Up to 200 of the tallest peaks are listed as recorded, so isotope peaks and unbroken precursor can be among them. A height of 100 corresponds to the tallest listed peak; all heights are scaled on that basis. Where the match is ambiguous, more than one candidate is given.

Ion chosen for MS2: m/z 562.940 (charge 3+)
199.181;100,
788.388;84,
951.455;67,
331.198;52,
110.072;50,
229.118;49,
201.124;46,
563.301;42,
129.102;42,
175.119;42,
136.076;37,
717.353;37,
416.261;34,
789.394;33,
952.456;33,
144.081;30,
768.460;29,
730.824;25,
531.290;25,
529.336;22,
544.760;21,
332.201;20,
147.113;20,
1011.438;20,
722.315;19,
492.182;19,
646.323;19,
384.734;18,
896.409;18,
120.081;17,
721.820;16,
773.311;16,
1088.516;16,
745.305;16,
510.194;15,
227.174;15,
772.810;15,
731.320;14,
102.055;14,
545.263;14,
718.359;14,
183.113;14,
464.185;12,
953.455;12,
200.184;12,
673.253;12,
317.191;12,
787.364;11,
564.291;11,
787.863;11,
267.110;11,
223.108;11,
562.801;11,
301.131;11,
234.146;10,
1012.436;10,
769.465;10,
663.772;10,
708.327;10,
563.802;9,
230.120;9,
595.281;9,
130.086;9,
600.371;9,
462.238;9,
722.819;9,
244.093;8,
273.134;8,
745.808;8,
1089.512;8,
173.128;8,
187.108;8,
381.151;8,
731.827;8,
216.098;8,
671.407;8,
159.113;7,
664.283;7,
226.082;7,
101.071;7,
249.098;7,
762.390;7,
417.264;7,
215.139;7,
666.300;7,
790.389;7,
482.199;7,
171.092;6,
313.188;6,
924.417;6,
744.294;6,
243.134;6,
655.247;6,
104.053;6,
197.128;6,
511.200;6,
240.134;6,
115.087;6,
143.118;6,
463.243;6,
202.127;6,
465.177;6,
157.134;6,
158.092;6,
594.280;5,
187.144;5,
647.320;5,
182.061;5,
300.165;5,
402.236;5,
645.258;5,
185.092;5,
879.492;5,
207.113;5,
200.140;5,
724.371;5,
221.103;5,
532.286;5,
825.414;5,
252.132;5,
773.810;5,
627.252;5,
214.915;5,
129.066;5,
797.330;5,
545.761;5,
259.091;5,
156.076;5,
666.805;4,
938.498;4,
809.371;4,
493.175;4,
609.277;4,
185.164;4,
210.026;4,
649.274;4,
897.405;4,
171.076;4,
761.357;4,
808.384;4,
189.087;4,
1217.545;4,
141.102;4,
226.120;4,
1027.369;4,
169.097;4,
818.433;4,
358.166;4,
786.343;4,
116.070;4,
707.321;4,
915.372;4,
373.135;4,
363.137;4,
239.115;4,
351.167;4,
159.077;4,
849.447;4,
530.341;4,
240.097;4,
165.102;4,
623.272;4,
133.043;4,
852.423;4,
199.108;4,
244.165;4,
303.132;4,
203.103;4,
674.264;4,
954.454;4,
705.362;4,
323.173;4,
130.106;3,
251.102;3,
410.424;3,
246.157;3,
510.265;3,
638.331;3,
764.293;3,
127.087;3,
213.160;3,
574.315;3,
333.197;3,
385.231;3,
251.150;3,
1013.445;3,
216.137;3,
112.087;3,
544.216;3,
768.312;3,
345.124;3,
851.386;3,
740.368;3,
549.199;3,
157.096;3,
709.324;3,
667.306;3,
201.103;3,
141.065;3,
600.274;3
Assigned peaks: {"102.055": "imm(E)", "110.072": "imm(H)", "112.087": "imm(R-NH3)", "136.076": "imm(Y)", "158.092": "y1-NH3", "175.119": "y1", "199.181": "a2", "200.184": "a2 isotope", "215.139": "internal IE-CO", "216.098": "internal EN-CO", "226.082": "internal EN-H2O", "227.174": "b2", "239.115": "internal EH-CO", "243.134": "internal IE", "244.093": "internal EN", "246.157": "y2", "249.098": "internal EH-H2O", "267.110": "internal EH", "273.134": "internal HY-CO", "300.165": "y3-NH3", "301.131": "internal HY", "317.191": "y3", "373.135": "internal ENE", "381.151": "internal NEH", "416.261": "y4", "417.264": "y4 isotope", "510.194": "internal ENEH", "511.200": "internal ENEH isotope", "531.290": "y5", "544.216": "internal NEHY", "544.760": "y10++", "545.263": "y10++ isotope", "545.761": "y10++ 2nd isotope", "600.274": "y11-H2O++", "609.277": "y11++", "646.323": "y6", "647.320": "y6 isotope", "666.300": "y12++", "666.805": "y12++ isotope", "667.306": "y12++ 2nd isotope", "717.353": "y7", "718.359": "y7 isotope", "721.820": "y13-H2O++", "722.315": "y13-NH3++", "722.819": "y13-NH3++ isotope", "730.824": "y13++", "731.320": "y13++ isotope", "731.827": "y13++ 2nd isotope", "787.364": "y14++", "787.863": "y14++ isotope", "788.388": "y8", "789.394": "y8 isotope", "951.455": "y9", "952.456": "y9 isotope", "953.455": "y9 2nd isotope", "954.454": "y9 3rd isotope", "1088.516": "y10", "1089.512": "y10 isotope", "1217.545": "y11"}
Suggested sequence: LIENEHYAADDVAAR
Chance of being right: 99%
Competing matches: nothing close
Formula: C72H111N21O26
Theoretical neutral mass: 1685.8009 Da
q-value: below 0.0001
Stretches of unproven order: none
Likely interfering peptide: VEEPAAPATLK/2 at m/z 563.31, with y1 147.113, b2 229.118, y5 529.336, y6 600.371, y7 671.407, y8 768.460

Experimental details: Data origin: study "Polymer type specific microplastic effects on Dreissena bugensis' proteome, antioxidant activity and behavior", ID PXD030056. Material from Dreissena rostriformis bugensis was analysed. Recorded for this sample: material: digestive gland. Digestion of the proteins employed trypsin. Instrument | Q Exactive HF-X.